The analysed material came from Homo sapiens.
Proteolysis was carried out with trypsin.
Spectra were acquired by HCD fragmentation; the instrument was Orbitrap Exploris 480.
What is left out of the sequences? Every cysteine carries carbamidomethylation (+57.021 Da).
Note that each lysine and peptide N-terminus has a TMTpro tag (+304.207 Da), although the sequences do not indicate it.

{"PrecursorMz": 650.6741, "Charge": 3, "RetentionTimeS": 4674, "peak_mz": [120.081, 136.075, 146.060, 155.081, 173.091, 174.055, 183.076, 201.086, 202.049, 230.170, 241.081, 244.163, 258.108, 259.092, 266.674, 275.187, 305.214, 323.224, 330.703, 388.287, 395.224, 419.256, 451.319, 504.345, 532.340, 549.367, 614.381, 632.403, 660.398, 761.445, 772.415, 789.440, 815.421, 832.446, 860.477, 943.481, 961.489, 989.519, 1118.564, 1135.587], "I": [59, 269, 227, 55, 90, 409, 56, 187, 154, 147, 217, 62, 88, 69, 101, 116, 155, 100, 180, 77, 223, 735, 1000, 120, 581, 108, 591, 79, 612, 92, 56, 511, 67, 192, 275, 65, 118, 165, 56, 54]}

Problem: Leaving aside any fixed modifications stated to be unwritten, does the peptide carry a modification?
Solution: Yes; dioxidation on W8.

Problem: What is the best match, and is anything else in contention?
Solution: NLQEAEEW(diox)YK
Probability correct: 90%

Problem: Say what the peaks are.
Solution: 136.08 [imm. Y]; 173.09 [int EA-CO]; 183.08 [int EA-H2O]; 201.09 [int EA]; 241.08 [int EE-H2O]; 258.11 [int QE]; 259.09 [int EE]; 305.21 [intact tag]; 419.26 [b1]; 451.32 [y1]; 504.35 [a2]; 532.34 [b2]; 614.38 [y2]; 632.40 [a3]; 660.40 [b3]; 761.45 [a4]; 772.42 [b4-NH3]; 789.44 [b4]; 815.42 [y3-NH3]; 832.45 [y3]; 860.48 [b5]; 943.48 [y4-H2O]; 961.49 [y4]; 989.52 [b6]; 1118.56 [b7]

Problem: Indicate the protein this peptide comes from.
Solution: Vimentin (VIM, P08670), residues 283 to 292; the same sequence is also encoded elsewhere (other genes: 1).